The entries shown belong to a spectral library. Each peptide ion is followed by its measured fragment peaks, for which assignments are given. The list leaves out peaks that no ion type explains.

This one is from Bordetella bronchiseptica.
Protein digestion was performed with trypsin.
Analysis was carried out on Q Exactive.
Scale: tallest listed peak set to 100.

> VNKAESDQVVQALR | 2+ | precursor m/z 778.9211
101.071	29	Q immonium
158.093	11	y1-NH3
175.119	80	y1
186.124	13	a2
214.119	34	b2
288.203	11	y2
325.188	23	b3-NH3
342.214	16	b3
359.239	29	y3
395.242	18	b4-H2O
413.253	45	b4
487.299	22	y4
542.293	11	b5
586.364	26	y5
672.368	16	y12++
685.431	20	y6
813.496	46	y7
928.520	31	y8
1015.550	72	y9
1144.599	84	y10
1215.635	100	y11
1343.738	15	y12
Confidence: 0.99

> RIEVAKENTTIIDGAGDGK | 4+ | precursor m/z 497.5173
102.056	21	E immonium
112.087	22	R-NH3 immonium
127.086	38	b2-NH3++
129.102	100	y1-H2O
130.086	36	y1-NH3
147.113	42	y1
186.087	25	int(GAG)
186.124	21	y2-H2O
204.135	81	y2
270.193	15	b2
319.162	18	y3
376.181	30	y4
399.234	49	b3
447.219	31	y5
504.243	91	y6
562.804	14	b10-H2O++
569.344	74	b5
572.278	59	y12-H2O++
619.269	66	y7
697.433	30	b6
732.345	31	y8
Confidence: 0.99

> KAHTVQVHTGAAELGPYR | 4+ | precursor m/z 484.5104
101.071	5	Q immonium
102.056	26	E immonium
110.072	51	H immonium
112.088	7	R-NH3 immonium
127.087	17	int(GP-CO)
129.066	3	int(GA)
136.076	14	Y immonium
143.118	30	int(LG-CO)
155.082	15	int(GP)
158.092	7	y1-NH3
159.077	4	int(TG)
171.113	27	int(LG)
175.119	42	y1
200.140	4	b2
201.087	5	int(AE)
209.104	6	int(AH)
218.121	23	y3++
228.134	4	int(VQ)
230.114	5	int(TGA)
239.114	8	int(HT)
246.632	8	y4++
319.187	5	b3-H2O
321.155	6	y2-NH3
337.199	7	b3
338.182	30	y2
418.209	8	y3-NH3
435.235	56	y3
451.254	3	b8++
466.245	7	int(HTVQ)
475.229	10	y4-NH3
492.257	100	y4
521.285	6	b10-H2O++
521.786	6	b10-H2O++ 13C
530.289	10	b10++
537.312	4	b5
556.802	5	b11-H2O++
557.299	8	b11-NH3++
565.808	21	b11++
592.323	6	b12-H2O++
601.327	15	b12++
605.341	27	y5
665.847	17	b13++
764.443	7	b7
Confidence: 0.99